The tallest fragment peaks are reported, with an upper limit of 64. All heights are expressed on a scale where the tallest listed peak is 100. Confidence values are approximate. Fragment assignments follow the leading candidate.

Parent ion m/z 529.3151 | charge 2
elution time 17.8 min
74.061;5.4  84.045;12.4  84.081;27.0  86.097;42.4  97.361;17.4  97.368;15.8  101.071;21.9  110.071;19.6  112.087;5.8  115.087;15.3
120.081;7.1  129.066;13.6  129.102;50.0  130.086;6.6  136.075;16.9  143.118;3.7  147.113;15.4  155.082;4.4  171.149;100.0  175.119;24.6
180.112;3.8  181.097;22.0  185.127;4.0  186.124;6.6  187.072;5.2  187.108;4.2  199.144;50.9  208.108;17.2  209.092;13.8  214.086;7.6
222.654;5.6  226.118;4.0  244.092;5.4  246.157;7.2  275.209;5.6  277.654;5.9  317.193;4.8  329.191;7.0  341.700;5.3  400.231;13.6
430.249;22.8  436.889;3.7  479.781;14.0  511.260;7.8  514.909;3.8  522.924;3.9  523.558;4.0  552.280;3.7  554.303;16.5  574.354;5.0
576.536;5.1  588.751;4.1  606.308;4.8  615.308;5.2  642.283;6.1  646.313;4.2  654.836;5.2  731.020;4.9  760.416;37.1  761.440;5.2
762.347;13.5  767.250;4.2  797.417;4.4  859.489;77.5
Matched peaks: imm E-H2O at 84.05, imm K-NH3 at 84.08, imm L/I at 86.10, y1-H2O at 129.10, y1-NH3 at 130.09, y1 at 147.11, a2 at 171.15, internal GE at 187.07, b2 at 199.14, internal GEG at 244.09, y2 at 275.21, y8 2+ at 430.25, y9 2+ at 479.78, y5 at 574.35, y7 at 760.42, y8 at 859.49
Best hit: VVVGEGIEKK
Reliability: secure
Runners-up: none in contention
Molecular formula: C47H84N12O15 | Error: -2.1 ppm | Protein: Elongation factor Ts (tsf, A1B8E8) | Residues: 272-281

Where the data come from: Sample organism: Paracoccus denitrificans SD1. Recorded for this sample: material: cells. The protease used was trypsin. Data were collected with HCD fragmentation on Orbitrap Exploris 480.